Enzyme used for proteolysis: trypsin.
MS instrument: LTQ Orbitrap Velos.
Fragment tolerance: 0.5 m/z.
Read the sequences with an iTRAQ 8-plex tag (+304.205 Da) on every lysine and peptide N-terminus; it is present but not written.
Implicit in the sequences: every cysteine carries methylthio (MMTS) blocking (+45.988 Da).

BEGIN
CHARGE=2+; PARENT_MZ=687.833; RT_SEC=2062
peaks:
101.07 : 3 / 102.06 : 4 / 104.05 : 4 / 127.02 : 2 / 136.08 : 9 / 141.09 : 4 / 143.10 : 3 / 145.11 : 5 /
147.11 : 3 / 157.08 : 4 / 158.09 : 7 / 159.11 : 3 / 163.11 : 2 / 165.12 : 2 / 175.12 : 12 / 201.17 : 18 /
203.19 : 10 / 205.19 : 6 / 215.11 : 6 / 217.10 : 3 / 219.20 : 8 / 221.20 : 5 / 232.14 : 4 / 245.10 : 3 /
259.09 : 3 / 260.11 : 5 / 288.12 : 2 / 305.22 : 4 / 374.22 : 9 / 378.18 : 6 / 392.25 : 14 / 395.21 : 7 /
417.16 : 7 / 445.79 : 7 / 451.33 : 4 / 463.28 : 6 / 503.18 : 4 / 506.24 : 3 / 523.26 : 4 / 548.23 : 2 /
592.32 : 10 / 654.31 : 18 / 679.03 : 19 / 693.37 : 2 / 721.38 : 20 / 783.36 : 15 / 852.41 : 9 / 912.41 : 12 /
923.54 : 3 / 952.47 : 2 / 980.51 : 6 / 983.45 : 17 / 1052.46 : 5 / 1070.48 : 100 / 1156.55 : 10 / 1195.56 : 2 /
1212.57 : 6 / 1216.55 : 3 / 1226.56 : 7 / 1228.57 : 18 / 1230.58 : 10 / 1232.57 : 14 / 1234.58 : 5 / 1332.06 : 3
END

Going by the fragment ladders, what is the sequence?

The precursor sits at m/z 687.833 with charge 2+, so the neutral mass is 1373.651 Da.

Take water plus a proton (19.018) as the start and read the y series from the C-terminus:
y1 175.12: +156.10 = R
y2 232.14: +57.02 = G
y3 395.21: +163.07 = Y
y4 523.26: +128.05 = Q
y5 654.31: +131.05 = M
y6 783.36: +129.05 = E
y7 912.41: +129.05 = E
y8 983.45: +71.04 = A
Last y ion to whole peptide (MH+): 391.21 = S with the terminal +304.21

b ladder (N-terminus first), start = proton (1.007):
b1 392.25: +391.24 = S with the terminal +304.21
b2 463.28: +71.03 = A
b3 592.32: +129.04 = E
b4 721.38: +129.06 = E
b5 852.41: +131.03 = M
b6 980.51: +128.10 = Q
How far from the last b ion to MH+ minus water? 376.14 = a stretch of undetermined residues

It matches SAEEMQYGR, which is 1373.655 Da by calculation.

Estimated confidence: 99%
Peaks accounted for: M immonium at 104.05, Y immonium at 136.08, y1-H2O at 157.08, y1-NH3 at 158.09, y1 at 175.12, y2-NH3 at 215.11, y2 at 232.14, y3-NH3 at 378.18, b1 at 392.25, y3 at 395.21, b2 at 463.28, y4-NH3 at 506.24, y4 at 523.26, b3 at 592.32, y5 at 654.31, precursor-H2O^2 at 679.03, a4 at 693.37, b4 at 721.38, y6 at 783.36, b5 at 852.41, y7 at 912.41, a6 at 952.47, b6 at 980.51, y8 at 983.45